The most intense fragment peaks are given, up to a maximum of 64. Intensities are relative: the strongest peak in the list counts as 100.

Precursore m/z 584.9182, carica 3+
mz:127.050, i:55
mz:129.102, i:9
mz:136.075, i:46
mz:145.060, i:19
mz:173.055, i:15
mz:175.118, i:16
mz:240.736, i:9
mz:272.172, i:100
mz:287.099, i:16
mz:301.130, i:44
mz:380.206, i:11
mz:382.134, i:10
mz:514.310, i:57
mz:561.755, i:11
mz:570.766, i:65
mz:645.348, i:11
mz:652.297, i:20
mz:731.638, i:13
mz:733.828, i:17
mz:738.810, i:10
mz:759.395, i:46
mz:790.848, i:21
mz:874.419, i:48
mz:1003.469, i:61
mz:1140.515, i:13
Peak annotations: Imm-Y = 136.075; a2 = 145.060; b2 = 173.055; y1 = 175.118; y2 = 272.172; b3 = 287.099; internal YH = 301.130; internal HED = 382.134; y3 = 514.310; y9-H2O 2+ = 561.755; y9 2+ = 570.766; y4 = 645.348; y10 2+ = 652.297; y11 2+ = 733.828; y6 = 759.395; y12 2+ = 790.848; y7 = 874.419; y8 = 1003.469; y9 = 1140.515
Proposed peptide: GDNYYHEDGGMK[GG]PR
P(correct): 99%
PTMs: a diglycine remnant of ubiquitin on K12
Calculated mass: 1751.7322 Da
Precursor error: +0.3 ppm
From protein: Coiled-coil domain-containing protein 50 (Ccdc50, Q810U5)
Protein positions: 141-154
Protein's organism: Mus musculus
Measured neutral mass: 1751.733 Da
Termini: one end was not made by the enzyme

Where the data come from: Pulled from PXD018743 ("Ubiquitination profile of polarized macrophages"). The specimen is from Mus musculus. Conditions of this sample: material: macrophages; treatment: interleukin-4; extract: K-ε-GG ubiquitin remnant peptide enrichment. The sample was digested using trypsin. Instrument used: Q Exactive. Fragmentation used: HCD.